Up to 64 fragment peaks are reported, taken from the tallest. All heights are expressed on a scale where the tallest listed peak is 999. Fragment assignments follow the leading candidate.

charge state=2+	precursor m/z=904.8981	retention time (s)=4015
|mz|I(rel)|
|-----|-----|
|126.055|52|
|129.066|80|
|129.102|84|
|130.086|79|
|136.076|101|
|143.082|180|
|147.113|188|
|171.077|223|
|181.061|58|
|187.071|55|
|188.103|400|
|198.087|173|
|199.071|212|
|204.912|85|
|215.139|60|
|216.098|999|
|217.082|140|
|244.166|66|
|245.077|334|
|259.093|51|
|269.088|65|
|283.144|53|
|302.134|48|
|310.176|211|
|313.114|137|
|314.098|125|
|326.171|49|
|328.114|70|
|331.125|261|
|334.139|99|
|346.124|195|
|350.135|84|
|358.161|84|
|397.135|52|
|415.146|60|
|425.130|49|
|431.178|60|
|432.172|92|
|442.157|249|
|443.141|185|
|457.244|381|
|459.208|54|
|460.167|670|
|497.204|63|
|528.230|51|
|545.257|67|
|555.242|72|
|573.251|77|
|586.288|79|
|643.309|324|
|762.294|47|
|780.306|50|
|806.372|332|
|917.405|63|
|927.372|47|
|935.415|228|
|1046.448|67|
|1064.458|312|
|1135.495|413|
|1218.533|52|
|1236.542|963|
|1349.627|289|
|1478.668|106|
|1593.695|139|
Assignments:
ion	m/z
y1+ +K	147.11
y2+ +Y	310.18
y3+ +F	457.24
y4+ +E	586.29
y5+ +G	643.31
y6+ +Y	806.37
y7+ +E	935.42
y8+ +E	1064.46
y9+ +A	1135.50
y10+ +T	1236.54
y11+ +I	1349.63
y12+ +E	1478.67
y13+ +D	1593.70
b2+ +NT	216.10
b3+ +D	331.13
b4+ +E	460.17
b5+ +I	573.25
y1-H2O+	129.10
y1-NH3+	130.09
y7-H2O+	917.41
y7-H2O++	459.21
y8-H2O+	1046.45
y10-H2O+	1218.53
b2-H2O+	198.09
b2-NH3+	199.07
b3-H2O+	313.11
b3-NH3+	314.10
b4-H2O+	442.16
b4-NH3+	443.14
b5-H2O+	555.24
a2+	188.10
a4+	432.17
a5+	545.26
int. GE	187.07
int. IT	215.14
int. TD	217.08
int. DE	245.08
int. EE	259.09
int. TAE	302.13
int. TDE-H2O	328.11
int. GEF	334.14
int. TDE	346.12
int. EYG	350.14
int. DEI	358.16
int. TAEE	431.18
int. YGEF	497.20
imm Y	136.08
Top hit: NTDEITAEEYGEFYK (very high)
Molecular formula: C80H113N17O31; Calculated mass: 1807.7788 Da; Matched intensity: 88%; Cleavages seen: 13 of 14; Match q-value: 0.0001; Order not fixed by the main ion series: N1-T2

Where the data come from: Protein cleavage by trypsin. Measured on Q Exactive.